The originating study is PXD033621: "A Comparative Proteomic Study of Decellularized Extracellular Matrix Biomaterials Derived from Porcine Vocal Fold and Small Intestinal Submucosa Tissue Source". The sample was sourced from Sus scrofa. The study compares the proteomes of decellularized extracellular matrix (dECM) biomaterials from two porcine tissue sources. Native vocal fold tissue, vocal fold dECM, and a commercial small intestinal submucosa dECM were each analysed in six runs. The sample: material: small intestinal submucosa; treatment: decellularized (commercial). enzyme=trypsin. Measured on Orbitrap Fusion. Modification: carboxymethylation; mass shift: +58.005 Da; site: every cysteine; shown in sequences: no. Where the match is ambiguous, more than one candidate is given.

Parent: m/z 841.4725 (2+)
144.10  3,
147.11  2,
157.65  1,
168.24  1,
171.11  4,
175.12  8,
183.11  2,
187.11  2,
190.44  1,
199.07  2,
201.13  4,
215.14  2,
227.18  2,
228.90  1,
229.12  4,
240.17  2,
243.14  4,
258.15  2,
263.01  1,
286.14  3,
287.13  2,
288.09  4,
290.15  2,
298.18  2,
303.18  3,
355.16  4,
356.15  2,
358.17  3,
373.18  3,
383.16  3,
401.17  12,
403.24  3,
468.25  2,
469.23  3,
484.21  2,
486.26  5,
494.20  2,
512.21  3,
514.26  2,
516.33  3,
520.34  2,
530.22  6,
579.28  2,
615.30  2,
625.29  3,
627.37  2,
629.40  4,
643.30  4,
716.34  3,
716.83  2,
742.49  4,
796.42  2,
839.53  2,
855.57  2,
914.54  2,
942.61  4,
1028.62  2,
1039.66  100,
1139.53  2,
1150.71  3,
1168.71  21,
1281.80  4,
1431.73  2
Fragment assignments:
y1 +R: 175.12
y2 +D: 290.15
y3 +L: 403.24
y4 +L: 516.33
y5 +L: 629.40
y6 +L: 742.49
y7 +L: 855.57
y8 +S: 942.61
y9 +P: 1039.66
y9^2: 520.34
y10 +E: 1168.71
y11 +L: 1281.80
b2 +LG: 171.11
b3 +D: 286.14
b4 +D: 401.17
b5 +L: 514.26
b6 +E: 643.30
y10-H2O: 1150.71
b4-H2O: 383.16
b6-H2O: 625.29
a3: 258.15
a4: 373.18
a5: 486.26
int SL-H2O: 183.11
int SL: 201.13
int LE-CO: 215.14
int LL: 227.18
int DL: 229.12
int LE: 243.14
int GDD: 288.09
int PSL: 298.18
int DLE: 358.17
Assignment: LGDDLEPSLLLLLDR
Confidence: 0.99
Precursor error: +0.4 ppm; Bond coverage: 13 of 14; Neutral mass: 1680.930 Da